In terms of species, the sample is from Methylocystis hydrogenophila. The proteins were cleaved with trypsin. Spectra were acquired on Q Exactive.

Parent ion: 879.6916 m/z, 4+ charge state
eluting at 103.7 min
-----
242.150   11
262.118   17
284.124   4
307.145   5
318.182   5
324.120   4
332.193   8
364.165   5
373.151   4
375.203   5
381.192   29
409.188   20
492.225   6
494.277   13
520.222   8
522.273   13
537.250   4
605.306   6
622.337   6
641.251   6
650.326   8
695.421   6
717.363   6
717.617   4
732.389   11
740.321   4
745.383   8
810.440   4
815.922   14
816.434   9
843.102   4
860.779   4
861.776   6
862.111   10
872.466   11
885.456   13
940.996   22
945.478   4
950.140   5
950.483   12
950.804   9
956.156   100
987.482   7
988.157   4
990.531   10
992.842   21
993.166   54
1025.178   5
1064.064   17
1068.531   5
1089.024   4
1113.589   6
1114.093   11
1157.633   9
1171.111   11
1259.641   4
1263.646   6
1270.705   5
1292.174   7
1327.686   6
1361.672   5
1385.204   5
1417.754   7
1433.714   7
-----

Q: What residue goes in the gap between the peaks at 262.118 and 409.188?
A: The gap is 147.070, which matches phenylalanine (F), residue mass 147.068.

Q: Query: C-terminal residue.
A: Lysine [K].

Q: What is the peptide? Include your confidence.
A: GFGFIQPDAGGQDVFVHISAVERAGLDSLAEGQK 99%

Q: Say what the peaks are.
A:
332.193	y3
732.389	y7
815.922	y16++
872.466	y17++
940.996	y18++
990.531	y19++
1064.064	y20++
1113.589	y21++
1171.111	y22++
1263.646	y24++
1292.174	y25++
861.776	y25+++
1327.686	y26++
885.456	y26+++
1385.204	y27++
1433.714	y28++
956.156	y28+++
262.118	b3
409.188	b4
522.273	b5
650.326	b6
381.192	a4
494.277	a5
622.337	a6
242.150	int IQ
284.124	int PDA
318.182	int GFI
862.111	y25+++ 13C
1114.093	y21++ 13C